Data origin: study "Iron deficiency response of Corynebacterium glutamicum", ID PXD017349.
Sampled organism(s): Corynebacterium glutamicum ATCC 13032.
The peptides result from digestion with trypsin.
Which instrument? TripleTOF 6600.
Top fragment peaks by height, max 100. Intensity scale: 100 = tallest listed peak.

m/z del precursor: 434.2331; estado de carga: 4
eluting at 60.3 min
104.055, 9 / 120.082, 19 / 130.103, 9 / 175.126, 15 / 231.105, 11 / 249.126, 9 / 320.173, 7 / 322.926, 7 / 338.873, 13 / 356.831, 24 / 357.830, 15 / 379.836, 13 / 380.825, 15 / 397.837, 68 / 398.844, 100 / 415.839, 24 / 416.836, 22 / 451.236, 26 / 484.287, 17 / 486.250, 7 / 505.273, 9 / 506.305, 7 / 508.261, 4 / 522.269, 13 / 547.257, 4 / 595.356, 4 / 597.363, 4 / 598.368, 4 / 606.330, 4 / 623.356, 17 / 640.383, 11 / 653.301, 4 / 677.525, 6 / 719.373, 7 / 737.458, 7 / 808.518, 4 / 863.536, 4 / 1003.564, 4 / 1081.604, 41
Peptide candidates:
1. RLRVDLVGGDMAFER	0.90
Formula: C74H124N24O22S
Calculated monoisotopic mass: 1732.9043 Da
Explained intensity: 27%
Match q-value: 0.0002
Species: Corynebacterium glutamicum
Neutral mass: 1732.903 Da
Residues the ladder does not order: R1-D5, L6-D10, F13-R15
Explained peaks:
  451.236 y3
  522.269 y4
  653.301 y5
  640.383 b5
  1081.604 b10
  623.356 b5-NH3
  484.287 LRVD internal
  104.055 imm(M)
  120.082 imm(F)